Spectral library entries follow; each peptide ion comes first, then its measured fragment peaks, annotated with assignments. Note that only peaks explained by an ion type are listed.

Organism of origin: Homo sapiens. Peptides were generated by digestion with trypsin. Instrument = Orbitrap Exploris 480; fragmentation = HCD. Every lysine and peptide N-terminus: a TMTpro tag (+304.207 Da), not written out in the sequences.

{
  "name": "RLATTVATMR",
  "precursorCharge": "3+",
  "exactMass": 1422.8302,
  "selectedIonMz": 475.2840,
  "peakList": [
  {"x": 112.087, "intensity": 26, "label": "imm(R-NH3)"},
  {"x": 158.093, "intensity": 24, "label": "y1-NH3"},
  {"x": 175.119, "intensity": 100, "label": "y1"},
  {"x": 231.162, "intensity": 9, "label": "b1++"},
  {"x": 289.133, "intensity": 15, "label": "y2-NH3"},
  {"x": 305.215, "intensity": 25, "label": "tag ion"},
  {"x": 306.160, "intensity": 10, "label": "y2"},
  {"x": 323.225, "intensity": 13, "label": "b3++"},
  {"x": 478.244, "intensity": 27, "label": "y4"},
  {"x": 509.323, "intensity": 16, "label": "b7++"},
  {"x": 557.374, "intensity": 15, "label": "b2-NH3"},
  {"x": 577.312, "intensity": 15, "label": "y5"},
  {"x": 628.410, "intensity": 11, "label": "b3-NH3"},
  {"x": 678.360, "intensity": 17, "label": "y6"},
  {"x": 779.408, "intensity": 18, "label": "y7"},
  {"x": 850.445, "intensity": 26, "label": "y8"},
  {"x": 963.528, "intensity": 26, "label": "y9"}
]
}
ID confidence: 99%

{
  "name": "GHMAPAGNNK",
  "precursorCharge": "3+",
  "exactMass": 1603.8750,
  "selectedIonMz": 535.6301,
  "peakList": [
  {"x": 110.071, "intensity": 30, "label": "imm(H)"},
  {"x": 141.102, "intensity": 30, "label": "int(AP-CO)"},
  {"x": 169.097, "intensity": 18, "label": "int(AP)"},
  {"x": 226.119, "intensity": 9, "label": "int(PAG)"},
  {"x": 250.151, "intensity": 48, "label": "b2++"},
  {"x": 305.214, "intensity": 21, "label": "tag ion"},
  {"x": 315.671, "intensity": 19, "label": "b3++"},
  {"x": 340.161, "intensity": 4, "label": "int(PAGN)"},
  {"x": 351.189, "intensity": 11, "label": "b4++"},
  {"x": 362.236, "intensity": 31, "label": "b1"},
  {"x": 451.320, "intensity": 16, "label": "y1"},
  {"x": 452.762, "intensity": 3, "label": "y6++"},
  {"x": 471.300, "intensity": 24, "label": "a2"},
  {"x": 499.295, "intensity": 100, "label": "b2"},
  {"x": 548.336, "intensity": 3, "label": "y2-NH3"},
  {"x": 565.362, "intensity": 14, "label": "y2"},
  {"x": 602.340, "intensity": 15, "label": "a3"},
  {"x": 630.335, "intensity": 31, "label": "b3"},
  {"x": 673.377, "intensity": 5, "label": "a4"},
  {"x": 679.405, "intensity": 6, "label": "y3"},
  {"x": 701.372, "intensity": 15, "label": "b4"},
  {"x": 719.402, "intensity": 4, "label": "y4-NH3"},
  {"x": 736.427, "intensity": 16, "label": "y4"},
  {"x": 790.437, "intensity": 4, "label": "y5-NH3"},
  {"x": 807.464, "intensity": 9, "label": "y5"},
  {"x": 887.492, "intensity": 3, "label": "y6-NH3"},
  {"x": 904.516, "intensity": 5, "label": "y6"}
]
}
ID confidence: 99%

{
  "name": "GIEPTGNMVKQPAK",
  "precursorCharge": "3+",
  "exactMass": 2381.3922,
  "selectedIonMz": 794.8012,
  "peakList": [
  {"x": 305.214, "intensity": 83, "label": "tag ion"},
  {"x": 362.236, "intensity": 43, "label": "b1"},
  {"x": 447.325, "intensity": 18, "label": "a2"},
  {"x": 451.320, "intensity": 73, "label": "y1"},
  {"x": 475.320, "intensity": 30, "label": "b2"},
  {"x": 522.358, "intensity": 18, "label": "y2"},
  {"x": 576.367, "intensity": 19, "label": "a3"},
  {"x": 604.362, "intensity": 84, "label": "b3"},
  {"x": 619.410, "intensity": 100, "label": "y3"},
  {"x": 729.460, "intensity": 10, "label": "y4-H2O"},
  {"x": 973.529, "intensity": 23, "label": "b7"},
  {"x": 1104.567, "intensity": 15, "label": "b8"},
  {"x": 1179.770, "intensity": 10, "label": "y5"},
  {"x": 1203.637, "intensity": 13, "label": "b9"}
]
}
ID confidence: 99%

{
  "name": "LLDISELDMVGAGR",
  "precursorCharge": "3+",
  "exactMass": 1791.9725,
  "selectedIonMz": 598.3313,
  "peakList": [
  {"x": 158.093, "intensity": 11, "label": "y1-NH3"},
  {"x": 175.119, "intensity": 15, "label": "y1"},
  {"x": 189.087, "intensity": 7, "label": "int(SE-CO)"},
  {"x": 199.072, "intensity": 6, "label": "int(SE-H2O)"},
  {"x": 201.124, "intensity": 9, "label": "int(IS)"},
  {"x": 215.114, "intensity": 10, "label": "y2-NH3"},
  {"x": 217.082, "intensity": 12, "label": "int(SE)"},
  {"x": 219.080, "intensity": 6, "label": "int(DM-CO)"},
  {"x": 229.118, "intensity": 8, "label": "int(LD)"},
  {"x": 232.141, "intensity": 7, "label": "y2"},
  {"x": 247.075, "intensity": 5, "label": "int(DM)"},
  {"x": 286.152, "intensity": 4, "label": "y3-NH3"},
  {"x": 303.178, "intensity": 5, "label": "y3"},
  {"x": 305.215, "intensity": 10, "label": "tag ion"},
  {"x": 343.172, "intensity": 9, "label": "y4-NH3"},
  {"x": 360.199, "intensity": 35, "label": "y4"},
  {"x": 390.304, "intensity": 7, "label": "a1"},
  {"x": 418.299, "intensity": 34, "label": "b1"},
  {"x": 459.268, "intensity": 23, "label": "y5"},
  {"x": 531.383, "intensity": 19, "label": "b2"},
  {"x": 590.308, "intensity": 29, "label": "y6"},
  {"x": 646.410, "intensity": 100, "label": "b3"},
  {"x": 705.335, "intensity": 34, "label": "y7"},
  {"x": 759.494, "intensity": 15, "label": "b4"},
  {"x": 818.419, "intensity": 13, "label": "y8"},
  {"x": 828.516, "intensity": 17, "label": "b5-H2O"},
  {"x": 846.530, "intensity": 6, "label": "b5"},
  {"x": 947.463, "intensity": 6, "label": "y9"},
  {"x": 975.569, "intensity": 9, "label": "b6"},
  {"x": 1034.498, "intensity": 4, "label": "y10"}
]
}
ID confidence: 99%